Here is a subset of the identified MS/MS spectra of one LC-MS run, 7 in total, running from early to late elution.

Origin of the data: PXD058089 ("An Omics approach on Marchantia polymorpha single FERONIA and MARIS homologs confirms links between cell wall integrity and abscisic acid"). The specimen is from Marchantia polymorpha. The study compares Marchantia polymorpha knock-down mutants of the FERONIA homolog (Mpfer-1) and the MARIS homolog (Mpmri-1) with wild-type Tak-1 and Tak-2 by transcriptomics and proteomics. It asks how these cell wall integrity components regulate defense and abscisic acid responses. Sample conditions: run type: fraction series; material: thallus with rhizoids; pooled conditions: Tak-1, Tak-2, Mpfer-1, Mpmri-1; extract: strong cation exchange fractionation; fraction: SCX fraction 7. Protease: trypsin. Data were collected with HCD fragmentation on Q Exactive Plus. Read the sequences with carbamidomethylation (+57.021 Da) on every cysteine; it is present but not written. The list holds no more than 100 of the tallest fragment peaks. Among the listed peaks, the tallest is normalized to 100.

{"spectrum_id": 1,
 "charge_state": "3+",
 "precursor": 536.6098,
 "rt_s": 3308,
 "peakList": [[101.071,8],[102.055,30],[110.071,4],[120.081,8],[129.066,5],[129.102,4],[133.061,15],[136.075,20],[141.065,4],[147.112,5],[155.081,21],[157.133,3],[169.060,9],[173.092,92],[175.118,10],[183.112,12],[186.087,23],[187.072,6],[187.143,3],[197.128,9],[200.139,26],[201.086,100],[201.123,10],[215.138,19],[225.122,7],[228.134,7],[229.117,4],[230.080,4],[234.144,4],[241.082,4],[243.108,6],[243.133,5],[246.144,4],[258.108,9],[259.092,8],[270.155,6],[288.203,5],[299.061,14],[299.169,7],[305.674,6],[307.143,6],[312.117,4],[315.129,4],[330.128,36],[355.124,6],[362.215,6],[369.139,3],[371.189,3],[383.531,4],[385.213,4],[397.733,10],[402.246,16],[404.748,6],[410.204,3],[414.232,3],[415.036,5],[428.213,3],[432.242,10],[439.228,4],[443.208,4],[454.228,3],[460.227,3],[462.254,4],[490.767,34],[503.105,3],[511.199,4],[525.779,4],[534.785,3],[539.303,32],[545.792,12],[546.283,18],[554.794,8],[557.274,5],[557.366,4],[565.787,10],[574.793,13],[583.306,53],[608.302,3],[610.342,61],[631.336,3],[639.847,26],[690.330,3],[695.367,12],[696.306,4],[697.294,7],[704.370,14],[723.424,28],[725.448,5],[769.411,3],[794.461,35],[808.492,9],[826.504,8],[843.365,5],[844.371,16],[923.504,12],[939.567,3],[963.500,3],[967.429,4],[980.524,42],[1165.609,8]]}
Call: AEELGQGEAIAHNLR
Est. probability: 99%
Bonds covered: 13 of 14
Fragment ions:
101.07,imm Q
102.06,imm E
110.07,imm H
169.06,GE-H2O internal
173.09,a2
175.12,y1
186.09,GQ internal
187.07,GE internal
200.14,NL-CO internal
201.09,b2
215.14,EL-CO internal
225.12,EL-H2O internal
228.13,NL internal
241.08,EE-H2O internal
243.11,GQG internal
243.13,EL internal
258.11,GEA internal
259.09,EE internal
270.16,y4^2
288.20,y2
299.17,LGQ internal
305.67,y5^2
312.12,b3-H2O
315.13,QGE internal
330.13,b3
362.22,y6^2
371.19,GEAI internal
397.73,y7^2
402.25,y3
428.21,ELGQ internal
443.21,b4
462.25,y8^2
490.77,y9^2
539.30,y4
545.79,y10-H2O^2
546.28,y10-NH3^2
554.79,y10^2
574.79,y11-NH3^2
583.31,y11^2
610.34,y5
631.34,y12-NH3^2
639.85,y12^2
695.37,y13-H2O^2
704.37,y13^2
723.42,y6
794.46,y7
923.50,y8
963.50,y9-NH3
980.52,y9
1165.61,y11

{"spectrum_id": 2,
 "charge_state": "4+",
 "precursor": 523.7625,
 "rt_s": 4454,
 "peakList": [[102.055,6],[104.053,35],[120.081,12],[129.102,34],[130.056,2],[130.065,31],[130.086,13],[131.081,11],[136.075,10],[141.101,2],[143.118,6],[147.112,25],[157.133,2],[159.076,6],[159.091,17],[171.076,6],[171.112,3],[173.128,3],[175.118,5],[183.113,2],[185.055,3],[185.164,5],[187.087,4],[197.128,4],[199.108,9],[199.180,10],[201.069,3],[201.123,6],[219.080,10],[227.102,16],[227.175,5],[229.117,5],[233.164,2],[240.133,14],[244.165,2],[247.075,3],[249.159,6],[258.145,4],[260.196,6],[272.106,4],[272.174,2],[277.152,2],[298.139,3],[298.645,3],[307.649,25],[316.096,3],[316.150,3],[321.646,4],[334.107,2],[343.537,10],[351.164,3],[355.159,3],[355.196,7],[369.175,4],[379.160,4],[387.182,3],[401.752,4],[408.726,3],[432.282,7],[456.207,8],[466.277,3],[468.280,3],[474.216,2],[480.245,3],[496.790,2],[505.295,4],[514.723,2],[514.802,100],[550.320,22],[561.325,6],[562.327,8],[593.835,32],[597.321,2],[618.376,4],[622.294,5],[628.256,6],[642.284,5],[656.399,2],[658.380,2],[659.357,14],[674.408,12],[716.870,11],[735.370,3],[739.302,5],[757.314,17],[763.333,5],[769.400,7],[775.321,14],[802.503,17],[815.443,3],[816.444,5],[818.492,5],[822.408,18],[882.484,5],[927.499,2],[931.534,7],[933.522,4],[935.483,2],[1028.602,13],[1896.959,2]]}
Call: EKESWDMSAPEKIETAIK
Est. probability: 99%
Bonds covered: 15 of 17
Fragment ions:
102.06,a1
104.05,imm M
129.10,y1-H2O
130.09,y1-NH3
131.08,SA-CO internal
147.11,y1
159.08,SA internal
159.09,imm W
199.11,PE-CO internal
201.07,MS-H2O internal
219.08,MS internal
227.10,PE internal
240.13,b2-H2O
247.08,DM internal
258.15,b2
260.20,y2
298.14,APE internal
316.10,DMS-H2O internal
321.65,b5-H2O^2
334.11,DMS internal
343.54,y9^3
355.20,PEK internal
369.18,b3-H2O
379.16,b6-H2O^2
387.18,b3
401.75,y7^2
432.28,y4
456.21,b4-H2O
466.28,y8^2
468.28,PEKI internal
474.22,b4
514.80,y9^2
550.32,y10^2
561.33,y5
593.84,y11^2
597.32,PEKIE internal
642.28,b5-H2O
656.40,y6-H2O
659.36,y12^2
674.41,y6
716.87,y13^2
757.31,b6-H2O
775.32,b6
802.50,y7
931.53,y8
1028.60,y9

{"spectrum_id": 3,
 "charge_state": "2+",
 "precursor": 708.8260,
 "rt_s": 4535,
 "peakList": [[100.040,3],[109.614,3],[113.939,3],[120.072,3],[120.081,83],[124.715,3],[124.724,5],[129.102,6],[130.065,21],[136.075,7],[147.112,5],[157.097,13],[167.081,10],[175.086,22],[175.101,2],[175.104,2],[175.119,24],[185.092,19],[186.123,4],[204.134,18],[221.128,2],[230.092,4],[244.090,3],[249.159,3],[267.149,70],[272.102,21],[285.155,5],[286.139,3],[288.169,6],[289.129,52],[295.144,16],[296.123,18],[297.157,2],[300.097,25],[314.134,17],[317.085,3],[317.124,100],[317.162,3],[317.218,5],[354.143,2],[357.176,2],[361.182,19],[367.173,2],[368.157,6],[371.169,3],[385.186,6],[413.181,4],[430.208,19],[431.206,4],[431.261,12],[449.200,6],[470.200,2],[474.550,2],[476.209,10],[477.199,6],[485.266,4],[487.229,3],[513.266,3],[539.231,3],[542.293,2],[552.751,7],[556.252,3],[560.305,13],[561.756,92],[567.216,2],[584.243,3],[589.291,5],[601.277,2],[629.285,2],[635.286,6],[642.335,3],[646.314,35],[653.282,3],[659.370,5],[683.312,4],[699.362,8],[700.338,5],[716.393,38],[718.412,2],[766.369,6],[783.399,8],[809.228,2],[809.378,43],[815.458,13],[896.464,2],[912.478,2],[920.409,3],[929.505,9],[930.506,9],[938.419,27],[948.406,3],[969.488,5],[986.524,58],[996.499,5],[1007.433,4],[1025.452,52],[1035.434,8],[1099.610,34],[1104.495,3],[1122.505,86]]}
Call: FFPSEYGLDADR
Est. probability: 99%
Bonds covered: 10 of 11
Fragment ions:
120.08,imm F
136.08,imm Y
157.10,PS-CO internal
167.08,PS-H2O internal
175.12,y1
185.09,PS internal
267.15,a2
286.14,GLD internal
295.14,b2
296.12,PSE-H2O internal
314.13,PSE internal
357.18,GLDA internal
361.18,y3
449.20,YGLD internal
476.21,y4
477.20,PSEY internal
552.75,y10-H2O^2
561.76,y10^2
589.29,y5
629.29,y6-NH3
635.29,y11^2
646.31,y6
809.38,y7
920.41,y8-H2O
938.42,y8
1007.43,y9-H2O
1025.45,y9
1104.50,y10-H2O
1122.51,y10

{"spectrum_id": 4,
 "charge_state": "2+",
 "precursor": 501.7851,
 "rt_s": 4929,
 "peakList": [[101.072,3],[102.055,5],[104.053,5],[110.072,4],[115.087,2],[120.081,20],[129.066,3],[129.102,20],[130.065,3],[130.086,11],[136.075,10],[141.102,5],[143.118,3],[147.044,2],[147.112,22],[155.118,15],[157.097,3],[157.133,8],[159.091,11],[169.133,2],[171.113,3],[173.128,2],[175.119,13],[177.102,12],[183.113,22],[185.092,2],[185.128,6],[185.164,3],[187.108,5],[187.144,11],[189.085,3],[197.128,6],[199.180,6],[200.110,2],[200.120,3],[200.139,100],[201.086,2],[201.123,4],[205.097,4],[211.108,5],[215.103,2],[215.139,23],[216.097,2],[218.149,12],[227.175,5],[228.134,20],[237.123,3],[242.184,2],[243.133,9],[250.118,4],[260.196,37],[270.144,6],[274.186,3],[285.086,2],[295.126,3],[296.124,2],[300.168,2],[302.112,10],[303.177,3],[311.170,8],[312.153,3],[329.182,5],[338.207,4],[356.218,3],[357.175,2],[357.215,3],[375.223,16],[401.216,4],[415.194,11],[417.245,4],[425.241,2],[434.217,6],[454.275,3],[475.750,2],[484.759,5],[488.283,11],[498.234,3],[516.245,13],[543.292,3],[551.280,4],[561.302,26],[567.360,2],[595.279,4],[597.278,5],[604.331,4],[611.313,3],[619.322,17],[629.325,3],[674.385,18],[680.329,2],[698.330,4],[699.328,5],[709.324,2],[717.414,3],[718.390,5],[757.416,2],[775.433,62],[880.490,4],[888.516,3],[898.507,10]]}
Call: NLTLWDLK
Est. probability: 99%
Bonds covered: 7 of 7
Fragment ions:
129.10,y1-H2O
130.09,y1-NH3
147.11,y1
159.09,imm W
187.14,LT-CO internal
197.13,LT-H2O internal
200.14,a2
211.11,b2-NH3
215.14,LT internal
228.13,b2
242.18,y2-H2O
260.20,y2
300.17,LW internal
302.11,WD internal
311.17,b3-H2O
312.15,b3-NH3
329.18,b3
357.22,y3-H2O
375.22,y3
401.22,TLW internal
415.19,LWD internal
425.24,b4-NH3
516.25,TLWD internal
543.29,y4-H2O
561.30,y4
611.31,b5-NH3
674.39,y5
757.42,y6-H2O
775.43,y6
888.52,y7

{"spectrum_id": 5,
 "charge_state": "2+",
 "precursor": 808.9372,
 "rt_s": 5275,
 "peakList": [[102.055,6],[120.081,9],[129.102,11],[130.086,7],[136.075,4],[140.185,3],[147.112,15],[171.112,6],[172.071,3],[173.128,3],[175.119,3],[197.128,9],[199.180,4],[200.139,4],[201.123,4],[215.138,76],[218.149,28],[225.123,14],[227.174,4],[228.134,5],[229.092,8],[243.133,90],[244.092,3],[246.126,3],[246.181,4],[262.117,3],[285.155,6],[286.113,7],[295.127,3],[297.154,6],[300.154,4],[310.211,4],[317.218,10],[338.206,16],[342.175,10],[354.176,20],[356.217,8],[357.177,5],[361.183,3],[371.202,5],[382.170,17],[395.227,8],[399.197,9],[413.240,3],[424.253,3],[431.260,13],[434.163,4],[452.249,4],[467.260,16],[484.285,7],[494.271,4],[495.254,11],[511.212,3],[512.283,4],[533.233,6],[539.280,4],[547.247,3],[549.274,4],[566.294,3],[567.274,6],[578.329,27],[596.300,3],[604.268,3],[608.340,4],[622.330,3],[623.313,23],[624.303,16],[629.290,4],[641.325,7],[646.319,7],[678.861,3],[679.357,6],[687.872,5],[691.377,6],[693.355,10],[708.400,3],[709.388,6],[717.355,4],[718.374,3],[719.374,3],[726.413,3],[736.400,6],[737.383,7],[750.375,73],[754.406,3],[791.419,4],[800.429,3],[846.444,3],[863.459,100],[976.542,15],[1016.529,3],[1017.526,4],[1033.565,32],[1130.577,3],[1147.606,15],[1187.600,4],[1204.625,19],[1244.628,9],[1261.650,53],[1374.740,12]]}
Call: ELLGGNGILGDFNVAK
Est. probability: 99%
Bonds covered: 14 of 15
Fragment ions:
102.06,a1
120.08,imm F
129.10,y1-H2O
130.09,y1-NH3
147.11,y1
171.11,LG internal
172.07,GN internal
199.18,LL-CO internal
200.14,y2-H2O
201.12,y2-NH3
215.14,a2
218.15,y2
225.12,b2-H2O
227.17,LL internal
228.13,LGG internal
229.09,GGN internal
243.13,b2
262.12,FN internal
285.16,NGI internal
286.11,GGNG internal
317.22,y3
338.21,b3-H2O
342.18,LGGN internal
356.22,b3
395.23,b4-H2O
413.24,b4
431.26,y4
434.16,GDFN internal
452.25,b5-H2O
566.29,b6-H2O
567.27,b6-NH3
578.33,y5
623.31,b7-H2O
624.30,b7-NH3
641.33,b7
678.86,y14-H2O^2
679.36,y14-NH3^2
687.87,y14^2
693.36,y6
726.41,a8
736.40,b8-H2O
737.38,b8-NH3
750.38,y7
754.41,b8
863.46,y8
976.54,y9
1016.53,y10-NH3
1033.57,y10
1130.58,y11-NH3
1147.61,y11
1187.60,y12-NH3
1204.63,y12
1244.63,y13-NH3
1261.65,y13
1374.74,y14

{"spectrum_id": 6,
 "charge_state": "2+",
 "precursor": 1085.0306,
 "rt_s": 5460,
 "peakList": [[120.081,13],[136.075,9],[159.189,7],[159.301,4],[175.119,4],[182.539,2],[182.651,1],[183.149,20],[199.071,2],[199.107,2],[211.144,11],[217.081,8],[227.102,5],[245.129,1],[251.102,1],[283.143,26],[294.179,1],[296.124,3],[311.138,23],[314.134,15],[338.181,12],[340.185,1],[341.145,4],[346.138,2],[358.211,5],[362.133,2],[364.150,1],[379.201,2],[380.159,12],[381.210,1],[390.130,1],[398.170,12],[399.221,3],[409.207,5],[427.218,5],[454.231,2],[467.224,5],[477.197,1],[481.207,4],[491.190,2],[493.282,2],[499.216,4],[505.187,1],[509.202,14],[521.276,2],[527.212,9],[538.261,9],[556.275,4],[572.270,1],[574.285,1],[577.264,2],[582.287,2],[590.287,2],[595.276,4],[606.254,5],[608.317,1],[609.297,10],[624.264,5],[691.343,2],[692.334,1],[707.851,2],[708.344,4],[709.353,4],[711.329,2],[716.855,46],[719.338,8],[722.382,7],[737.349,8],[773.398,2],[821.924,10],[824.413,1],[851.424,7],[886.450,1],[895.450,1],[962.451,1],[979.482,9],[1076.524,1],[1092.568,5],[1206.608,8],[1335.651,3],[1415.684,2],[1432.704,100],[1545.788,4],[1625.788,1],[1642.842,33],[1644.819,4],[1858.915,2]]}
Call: FYSEPIPENLQELAAEYR
Est. probability: 99%
Bonds covered: 16 of 17
Fragment ions:
120.08,imm F
136.08,imm Y
175.12,y1
183.15,PI-CO internal
199.07,SE-H2O internal
199.11,EP-CO internal
211.14,PI internal
217.08,SE internal
227.10,EP internal
251.10,YS internal
283.14,a2
296.12,SEP-H2O internal
311.14,b2
314.13,SEP internal
338.18,y2
340.19,EPI internal
341.15,PEN internal
346.14,AEY-H2O internal
364.15,AEY internal
380.16,b3-H2O
398.17,b3
427.22,SEPI internal
454.23,IPEN internal
467.22,y3
477.20,YSEP internal
499.22,a4
509.20,b4-H2O
527.21,b4
538.26,y4
582.29,PENLQ internal
606.25,b5-H2O
609.30,y5
624.26,b5
707.85,y12-H2O^2
708.34,y12-NH3^2
709.35,a6
711.33,PENLQE internal
716.86,y12^2
719.34,b6-H2O
722.38,y6
737.35,b6
773.40,y13^2
821.92,y14^2
851.42,y7
886.45,y15^2
962.45,y8-NH3
979.48,y8
1092.57,y9
1206.61,y10
1335.65,y11
1415.68,y12-NH3
1432.70,y12
1545.79,y13
1642.84,y14
1858.92,y16

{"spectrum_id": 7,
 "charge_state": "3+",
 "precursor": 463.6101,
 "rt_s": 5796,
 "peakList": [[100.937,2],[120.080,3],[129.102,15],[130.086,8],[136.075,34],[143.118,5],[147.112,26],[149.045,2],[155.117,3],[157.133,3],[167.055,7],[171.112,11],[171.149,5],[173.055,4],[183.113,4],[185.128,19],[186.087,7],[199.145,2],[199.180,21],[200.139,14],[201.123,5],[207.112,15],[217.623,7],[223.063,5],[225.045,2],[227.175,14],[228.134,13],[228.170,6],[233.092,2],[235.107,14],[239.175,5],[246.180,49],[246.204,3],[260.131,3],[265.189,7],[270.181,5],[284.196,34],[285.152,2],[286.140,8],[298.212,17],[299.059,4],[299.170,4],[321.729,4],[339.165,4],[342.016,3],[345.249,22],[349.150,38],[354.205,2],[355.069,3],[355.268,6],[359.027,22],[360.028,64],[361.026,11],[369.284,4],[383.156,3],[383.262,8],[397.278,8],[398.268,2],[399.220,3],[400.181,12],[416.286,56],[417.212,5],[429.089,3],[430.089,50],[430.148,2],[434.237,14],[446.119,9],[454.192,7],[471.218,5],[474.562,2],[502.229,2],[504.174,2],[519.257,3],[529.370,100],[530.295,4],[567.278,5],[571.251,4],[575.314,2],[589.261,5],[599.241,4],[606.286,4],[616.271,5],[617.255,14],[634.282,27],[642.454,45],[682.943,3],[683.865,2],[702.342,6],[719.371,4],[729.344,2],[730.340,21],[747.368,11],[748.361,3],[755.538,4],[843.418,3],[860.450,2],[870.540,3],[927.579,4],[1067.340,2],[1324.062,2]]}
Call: YANIGDIIIAVVK
Est. probability: 99%
Bonds covered: 11 of 12
Fragment ions:
129.10,y1-H2O
130.09,y1-NH3
136.08,imm Y
143.12,IG-CO internal
147.11,y1
157.13,IA-CO internal
171.11,IG internal
171.15,VV-CO internal
173.06,GD internal
185.13,IA internal
186.09,AN internal
199.15,VV internal
199.18,II-CO internal
200.14,NI-CO internal
207.11,a2
227.18,II internal
228.13,NI internal
228.17,y2-H2O
235.11,b2
246.18,y2
265.19,y5^2
270.18,AVV internal
284.20,IAV internal
286.14,IGD internal
298.21,IIA internal
299.17,ANI internal
321.73,y6^2
345.25,y3
349.15,b3
383.26,IAVV internal
397.28,IIAV internal
400.18,NIGD internal
416.29,y4
502.23,b5-NH3
519.26,b5
529.37,y5
606.29,a6
616.27,b6-H2O
617.26,b6-NH3
634.28,b6
642.45,y6
719.37,a7
730.34,b7-NH3
747.37,b7
755.54,y7
843.42,b8-NH3
860.45,b8
927.58,y9